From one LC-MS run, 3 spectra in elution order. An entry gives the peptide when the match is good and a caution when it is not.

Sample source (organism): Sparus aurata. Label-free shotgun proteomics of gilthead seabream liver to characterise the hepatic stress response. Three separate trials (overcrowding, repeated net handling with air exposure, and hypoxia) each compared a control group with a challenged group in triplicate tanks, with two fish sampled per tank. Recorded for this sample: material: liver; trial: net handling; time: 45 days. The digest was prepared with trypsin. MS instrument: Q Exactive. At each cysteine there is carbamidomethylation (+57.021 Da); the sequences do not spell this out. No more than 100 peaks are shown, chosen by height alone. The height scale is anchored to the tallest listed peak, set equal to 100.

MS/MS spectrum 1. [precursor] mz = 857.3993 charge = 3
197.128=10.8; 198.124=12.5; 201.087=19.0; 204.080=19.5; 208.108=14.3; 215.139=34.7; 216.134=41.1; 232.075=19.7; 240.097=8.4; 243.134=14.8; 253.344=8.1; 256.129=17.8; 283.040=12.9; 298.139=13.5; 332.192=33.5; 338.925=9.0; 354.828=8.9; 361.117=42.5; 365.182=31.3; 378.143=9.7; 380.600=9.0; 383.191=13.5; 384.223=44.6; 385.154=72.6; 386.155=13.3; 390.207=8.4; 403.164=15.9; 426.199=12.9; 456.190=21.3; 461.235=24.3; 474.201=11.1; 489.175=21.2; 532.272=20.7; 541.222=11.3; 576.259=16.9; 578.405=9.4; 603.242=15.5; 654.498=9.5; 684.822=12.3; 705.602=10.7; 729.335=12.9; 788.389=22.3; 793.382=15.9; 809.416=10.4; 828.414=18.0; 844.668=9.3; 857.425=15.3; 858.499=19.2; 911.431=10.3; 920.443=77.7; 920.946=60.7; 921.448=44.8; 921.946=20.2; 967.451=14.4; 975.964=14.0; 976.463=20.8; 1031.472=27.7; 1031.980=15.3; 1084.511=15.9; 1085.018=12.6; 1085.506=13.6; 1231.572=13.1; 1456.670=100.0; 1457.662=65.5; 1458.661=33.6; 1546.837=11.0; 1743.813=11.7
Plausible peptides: none found

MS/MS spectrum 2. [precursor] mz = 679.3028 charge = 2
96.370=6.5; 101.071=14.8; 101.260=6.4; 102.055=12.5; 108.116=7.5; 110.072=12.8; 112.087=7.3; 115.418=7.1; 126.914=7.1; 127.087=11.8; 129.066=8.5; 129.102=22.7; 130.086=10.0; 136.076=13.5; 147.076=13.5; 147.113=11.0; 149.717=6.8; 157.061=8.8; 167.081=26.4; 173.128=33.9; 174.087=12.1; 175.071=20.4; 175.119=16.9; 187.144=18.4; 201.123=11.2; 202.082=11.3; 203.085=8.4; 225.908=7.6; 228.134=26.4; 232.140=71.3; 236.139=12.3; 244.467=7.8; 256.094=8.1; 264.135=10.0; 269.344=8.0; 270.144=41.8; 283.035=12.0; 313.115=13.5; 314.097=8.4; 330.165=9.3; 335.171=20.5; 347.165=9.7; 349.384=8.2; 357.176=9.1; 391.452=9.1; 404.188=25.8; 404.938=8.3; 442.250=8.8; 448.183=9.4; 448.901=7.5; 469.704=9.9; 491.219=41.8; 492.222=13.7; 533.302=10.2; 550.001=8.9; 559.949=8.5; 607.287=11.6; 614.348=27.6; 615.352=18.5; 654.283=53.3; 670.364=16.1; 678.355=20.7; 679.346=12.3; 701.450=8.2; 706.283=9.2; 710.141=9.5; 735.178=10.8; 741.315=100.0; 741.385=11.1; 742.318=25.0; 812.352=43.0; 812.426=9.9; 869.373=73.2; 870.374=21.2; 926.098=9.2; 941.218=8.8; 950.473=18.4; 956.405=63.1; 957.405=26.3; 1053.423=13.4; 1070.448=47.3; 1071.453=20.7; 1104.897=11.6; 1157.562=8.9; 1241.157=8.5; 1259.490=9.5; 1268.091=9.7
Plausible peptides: unidentified

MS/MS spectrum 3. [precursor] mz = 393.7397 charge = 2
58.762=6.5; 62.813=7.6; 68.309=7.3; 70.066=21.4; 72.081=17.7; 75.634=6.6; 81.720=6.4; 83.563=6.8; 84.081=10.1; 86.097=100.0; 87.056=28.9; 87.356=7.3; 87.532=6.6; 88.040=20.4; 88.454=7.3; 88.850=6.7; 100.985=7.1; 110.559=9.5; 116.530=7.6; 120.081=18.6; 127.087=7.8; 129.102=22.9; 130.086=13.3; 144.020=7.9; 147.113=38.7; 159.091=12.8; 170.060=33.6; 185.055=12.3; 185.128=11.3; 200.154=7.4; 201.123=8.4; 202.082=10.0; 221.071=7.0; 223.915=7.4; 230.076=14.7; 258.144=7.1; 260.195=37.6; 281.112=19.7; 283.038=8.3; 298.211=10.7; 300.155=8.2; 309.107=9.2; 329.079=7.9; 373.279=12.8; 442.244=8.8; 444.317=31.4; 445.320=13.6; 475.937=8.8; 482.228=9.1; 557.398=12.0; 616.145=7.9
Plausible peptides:
1) NDIALIK [low]
2) NDIALLK [very low]
Assignments for the first candidate:
147.113 y1
260.195 y2
373.279 y3
444.317 y4
557.398 y5
230.076 b2
129.102 y1-18
130.086 y1-17
87.056 a1
202.082 a2
185.128 int IA
298.211 int IAL
300.155 int DIA
84.081 immonium K-17
86.097 immonium L/I
88.040 immonium D
445.320 y4 M+1